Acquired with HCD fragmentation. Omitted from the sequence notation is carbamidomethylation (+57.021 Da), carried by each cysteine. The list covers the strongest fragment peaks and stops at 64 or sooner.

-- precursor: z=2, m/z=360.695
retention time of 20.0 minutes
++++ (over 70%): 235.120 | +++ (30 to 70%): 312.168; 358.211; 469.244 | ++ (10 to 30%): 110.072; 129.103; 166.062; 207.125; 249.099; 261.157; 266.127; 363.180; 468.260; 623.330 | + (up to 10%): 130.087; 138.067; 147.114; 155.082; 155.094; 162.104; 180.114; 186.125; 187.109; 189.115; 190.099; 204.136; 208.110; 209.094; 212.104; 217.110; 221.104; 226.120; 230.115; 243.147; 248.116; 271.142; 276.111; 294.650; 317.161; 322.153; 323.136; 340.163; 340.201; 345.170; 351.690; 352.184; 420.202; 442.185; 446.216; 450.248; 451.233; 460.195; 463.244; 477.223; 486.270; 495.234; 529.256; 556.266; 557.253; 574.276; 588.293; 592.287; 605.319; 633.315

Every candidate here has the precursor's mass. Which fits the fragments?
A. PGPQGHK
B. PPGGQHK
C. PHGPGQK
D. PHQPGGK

Result: D, PHQPGGK. The b and y ion matches total 6 for A, 5 for B, 7 for C and 10 for D.

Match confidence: very high, 99%
Peak annotations: {"imm. H": 110.072, "y1-H2O": 129.103, "y1-NH3": 130.087, "y1": 147.114, "int. PG": 155.082, "y2-H2O": 186.125, "y2-NH3": 187.109, "y2": 204.136, "a2": 207.125, "int. PGG": 212.104, "b2-H2O": 217.110, "int. QP": 226.120, "b2": 235.120, "y3-H2O": 243.147, "y3": 261.157, "int. HQ": 266.127, "y6++": 312.168, "int. QPGG": 340.163, "y4-H2O": 340.201, "b3-H2O": 345.170, "precursor-H2O++": 351.690, "precursor-NH3++": 352.184, "y4": 358.211, "b3": 363.180, "int. HQPG": 420.202, "y5-NH3": 469.244, "y5": 486.270, "b6-H2O": 556.266, "b6-NH3": 557.253, "b6": 574.276, "y6": 623.330}